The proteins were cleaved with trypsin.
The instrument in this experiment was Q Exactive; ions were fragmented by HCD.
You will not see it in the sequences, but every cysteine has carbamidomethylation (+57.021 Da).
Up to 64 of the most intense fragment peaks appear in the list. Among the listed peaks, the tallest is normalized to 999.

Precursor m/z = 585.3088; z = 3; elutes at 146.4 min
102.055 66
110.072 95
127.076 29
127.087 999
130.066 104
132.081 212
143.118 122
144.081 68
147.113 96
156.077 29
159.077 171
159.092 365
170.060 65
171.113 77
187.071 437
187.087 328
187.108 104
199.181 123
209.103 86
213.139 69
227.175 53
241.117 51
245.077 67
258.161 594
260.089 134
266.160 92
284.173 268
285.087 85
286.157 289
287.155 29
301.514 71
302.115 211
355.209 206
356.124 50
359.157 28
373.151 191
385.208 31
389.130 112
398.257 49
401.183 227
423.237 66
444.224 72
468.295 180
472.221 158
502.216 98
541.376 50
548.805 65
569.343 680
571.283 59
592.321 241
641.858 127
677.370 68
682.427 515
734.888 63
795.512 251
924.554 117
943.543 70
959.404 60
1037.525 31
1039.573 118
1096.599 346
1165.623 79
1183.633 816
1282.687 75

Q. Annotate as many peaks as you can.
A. {"y1 +K": 147.113, "y2 +H": 284.173, "y3 +A": 355.209, "y4 +L": 468.295, "y5 +T": 569.343, "y6 +I": 682.427, "y7 +L": 795.512, "y7++": 398.257, "y8 +E": 924.554, "y9 +D": 1039.573, "y10 +G": 1096.599, "y10++": 548.805, "y11 +S": 1183.633, "y11++": 592.321, "y12++ +V": 641.858, "y13++ +A": 677.370, "y14++ +D": 734.888, "b2 +VW": 286.157, "b3 +D": 401.183, "b4 +A": 472.221, "b5 +V": 571.283, "b9": 959.404, "y2-H2O": 266.160, "y11-H2O": 1165.623, "a2": 258.161, "a4": 444.224, "int AV-CO": 143.118, "int DA-CO": 159.077, "int AV": 171.113, "int DA": 187.071, "int VS": 187.108, "int LI-CO": 199.181, "int AH": 209.103, "int LI": 227.175, "int DE": 245.077, "int SGD": 260.089, "int WD": 302.115, "int VSGD": 359.157, "int WDA": 373.151, "int SGDE": 389.130, "int TLAH": 423.237, "immonium E": 102.055, "immonium H": 110.072, "immonium W": 159.092}

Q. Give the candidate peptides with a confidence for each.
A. VWDAVSGDELITLAHK
Estimated probability: 0.99
Could also be: none found

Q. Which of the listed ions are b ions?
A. b2, b3, b4, b5 and b9.